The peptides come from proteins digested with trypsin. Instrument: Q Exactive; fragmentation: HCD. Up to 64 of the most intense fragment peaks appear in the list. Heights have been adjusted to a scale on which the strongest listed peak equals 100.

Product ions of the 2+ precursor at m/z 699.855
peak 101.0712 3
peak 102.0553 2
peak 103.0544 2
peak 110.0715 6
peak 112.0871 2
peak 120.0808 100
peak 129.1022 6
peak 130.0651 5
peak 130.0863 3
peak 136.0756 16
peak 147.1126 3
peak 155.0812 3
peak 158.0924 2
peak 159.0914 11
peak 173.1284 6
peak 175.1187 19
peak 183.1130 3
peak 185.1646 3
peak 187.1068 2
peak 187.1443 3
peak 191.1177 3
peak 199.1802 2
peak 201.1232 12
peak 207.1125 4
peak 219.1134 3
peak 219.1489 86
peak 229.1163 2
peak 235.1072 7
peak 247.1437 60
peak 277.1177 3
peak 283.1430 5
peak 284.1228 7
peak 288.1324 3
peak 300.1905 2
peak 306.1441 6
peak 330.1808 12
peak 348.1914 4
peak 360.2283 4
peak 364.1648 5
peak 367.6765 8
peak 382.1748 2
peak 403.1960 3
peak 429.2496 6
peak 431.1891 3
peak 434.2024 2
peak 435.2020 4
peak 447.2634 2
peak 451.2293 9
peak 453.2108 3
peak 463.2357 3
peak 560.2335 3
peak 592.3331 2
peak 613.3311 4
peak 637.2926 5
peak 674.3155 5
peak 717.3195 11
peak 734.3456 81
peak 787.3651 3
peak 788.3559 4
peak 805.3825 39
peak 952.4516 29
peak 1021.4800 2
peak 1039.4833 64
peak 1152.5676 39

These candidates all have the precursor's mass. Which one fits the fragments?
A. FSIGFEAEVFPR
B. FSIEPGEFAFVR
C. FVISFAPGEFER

Option C. Per candidate, the matched b and y ions number 3 for A, 3 for B and 13 for C.

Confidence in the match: 99%
Annotated peaks: 175.1187: y1, 451.2293: y3, 637.2926: y5, 734.3456: y6, 367.6765: y6^2, 805.3825: y7, 403.1960: y7^2, 952.4516: y8, 1039.4833: y9, 1152.5676: y10, 247.1437: b2, 360.2283: b3, 447.2634: b4, 158.0924: y1-NH3, 434.2024: y3-NH3, 717.3195: y6-NH3, 787.3651: y7-H2O, 788.3559: y7-NH3, 1021.4800: y9-H2O, 429.2496: b4-H2O, 219.1489: a2, 155.0812: internal PG, 173.1284: internal IS-CO, 183.1130: internal IS-H2O, 191.1177: internal FA-CO, 201.1232: internal IS, 207.1125: internal SF-CO, 219.1134: internal FA, 235.1072: internal SF, 277.1177: internal EF, 284.1228: internal PGE, 288.1324: internal SFA-H2O, 300.1905: internal VIS, 306.1441: internal SFA, 330.1808: internal ISF-H2O, 348.1914: internal ISF, 431.1891: internal PGEF, 560.2335: internal PGEFE, 102.0553: immonium E, 112.0871: immonium R-NH3, 120.0808: immonium F